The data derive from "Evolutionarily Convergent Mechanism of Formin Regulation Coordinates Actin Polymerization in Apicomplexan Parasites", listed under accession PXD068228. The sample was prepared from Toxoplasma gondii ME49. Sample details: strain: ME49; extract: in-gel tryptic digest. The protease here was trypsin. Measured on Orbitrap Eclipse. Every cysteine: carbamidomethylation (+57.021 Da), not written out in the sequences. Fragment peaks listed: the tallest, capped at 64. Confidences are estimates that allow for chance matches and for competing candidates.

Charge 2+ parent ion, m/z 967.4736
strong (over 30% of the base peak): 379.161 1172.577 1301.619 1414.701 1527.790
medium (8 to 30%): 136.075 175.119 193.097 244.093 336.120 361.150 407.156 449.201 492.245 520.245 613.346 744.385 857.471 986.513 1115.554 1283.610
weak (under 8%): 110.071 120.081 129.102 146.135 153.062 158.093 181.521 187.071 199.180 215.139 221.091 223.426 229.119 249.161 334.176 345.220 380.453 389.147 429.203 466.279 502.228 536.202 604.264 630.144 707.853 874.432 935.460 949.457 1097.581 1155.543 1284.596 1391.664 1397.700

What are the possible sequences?
- ADGYILEGEELMFYKR: 99%

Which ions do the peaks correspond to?
y1 at 175.12 | y3 at 466.28 | y4 at 613.35 | y5 at 744.39 | y6 at 857.47 | y7 at 986.51 | y8 at 1115.55 | y9 at 1172.58 | y10 at 1301.62 | y11 at 1414.70 | y11(2+) at 707.85 | y12 at 1527.79 | y14(2+) at 874.43 | b2 at 187.07 | b3 at 244.09 | b4 at 407.16 | b5 at 520.25 | y1-NH3 at 158.09 | y9-NH3 at 1155.54 | y10-H2O at 1283.61 | y10-NH3 at 1284.60 | b4-H2O at 389.15 | b5-H2O at 502.23 | a4 at 379.16 | a5 at 492.25 | int GY-CO at 193.10 | int GY at 221.09 | int GYI at 334.18 | int DGY at 336.12 | int DGYI at 449.20 | imm F at 120.08 | imm Y at 136.08

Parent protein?
40S ribosomal protein S8 (RPS8, A0A125YN52), residues 182 to 197.

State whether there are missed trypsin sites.
The count is 1, after K15.

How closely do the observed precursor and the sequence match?
Taking 967.4719 as the calculated m/z, the error equals +1.8 ppm.